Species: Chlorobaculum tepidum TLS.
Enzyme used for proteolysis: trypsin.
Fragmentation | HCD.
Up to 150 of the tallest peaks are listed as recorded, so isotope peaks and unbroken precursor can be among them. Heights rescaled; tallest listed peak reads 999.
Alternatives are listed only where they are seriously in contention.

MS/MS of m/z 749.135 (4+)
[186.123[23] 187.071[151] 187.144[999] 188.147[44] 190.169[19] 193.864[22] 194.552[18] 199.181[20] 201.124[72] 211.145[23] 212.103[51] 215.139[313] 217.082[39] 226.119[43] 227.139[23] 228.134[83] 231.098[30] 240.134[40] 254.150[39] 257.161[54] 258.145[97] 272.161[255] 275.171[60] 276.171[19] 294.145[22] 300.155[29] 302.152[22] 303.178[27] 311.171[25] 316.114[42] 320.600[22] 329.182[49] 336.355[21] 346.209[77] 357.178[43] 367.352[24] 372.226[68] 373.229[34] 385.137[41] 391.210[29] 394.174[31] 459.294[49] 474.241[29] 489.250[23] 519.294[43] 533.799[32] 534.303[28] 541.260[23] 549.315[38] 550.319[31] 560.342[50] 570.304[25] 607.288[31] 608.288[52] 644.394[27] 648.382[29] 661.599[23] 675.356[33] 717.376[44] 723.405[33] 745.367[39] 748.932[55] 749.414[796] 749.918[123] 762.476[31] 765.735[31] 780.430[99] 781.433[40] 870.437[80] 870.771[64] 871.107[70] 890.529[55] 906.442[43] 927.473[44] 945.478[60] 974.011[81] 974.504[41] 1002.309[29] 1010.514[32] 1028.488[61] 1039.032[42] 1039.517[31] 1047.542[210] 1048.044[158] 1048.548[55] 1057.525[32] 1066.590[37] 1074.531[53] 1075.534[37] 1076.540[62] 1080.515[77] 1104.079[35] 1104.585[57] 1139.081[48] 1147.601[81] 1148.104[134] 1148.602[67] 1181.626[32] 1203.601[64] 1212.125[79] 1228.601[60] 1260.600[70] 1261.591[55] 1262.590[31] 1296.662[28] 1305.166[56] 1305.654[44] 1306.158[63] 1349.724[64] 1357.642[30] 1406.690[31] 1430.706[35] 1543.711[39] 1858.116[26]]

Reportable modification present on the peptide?
No reportable modification.

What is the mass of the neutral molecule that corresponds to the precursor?
2992.511 Da, where the mass equals 4 times (m/z − 1.00728).

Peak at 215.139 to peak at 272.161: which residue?
The distance between the peaks is 57.022, which fits the residue mass of glycine (G), 57.021.

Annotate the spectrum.
275.17  y2 +QK
346.21  y3 +A
459.29  y4 +L
560.34  y5 +T
723.41  y6 +Y
780.43  y7 +G
1066.59  y10 +TGK
533.80  y10(2+)
1181.63  y11 +D
1349.72  y13 +PA
675.36  y13(2+)
974.01  y18(2+)
1104.08  y20(2+) +IF
1147.60  y21(2+) +S
1212.13  y22(2+) +E
1305.17  y24(2+) +GE
870.44  y24(3+)
215.14  b2 +TL
272.16  b3 +G
1047.54  b10
257.16  y2-H2O
258.15  y2-NH3
329.18  y3-NH3
1039.03  y19-NH3(2+)
1139.08  y21-NH3(2+)
1203.60  y22-NH3(2+)
254.15  b3-H2O
187.14  a2
186.12  GK internal
187.07  GE internal
201.12  SI internal
217.08  ES internal
226.12  QP internal
228.13  GLG internal
300.16  LGE internal
316.11  GEE internal
357.18  GLGE internal
391.21  FSR internal
188.15  a2 13C
534.30  y10(2+) 13C
781.43  y7 13C
870.77  y24(3+) 13C
871.11  y24(3+) 13C2
974.50  y18(2+) 13C
1048.55  b10 13C
1104.59  y20(2+) 13C
1148.10  y21(2+) 13C
1148.60  y21(2+) 13C2

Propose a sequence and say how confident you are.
{"TLGLGEESIFSRPEQPADTGKGYTLAQK": "99%"}

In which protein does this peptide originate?
Aconitate hydratase B (acn, Q8KEY9), residues 351 to 378.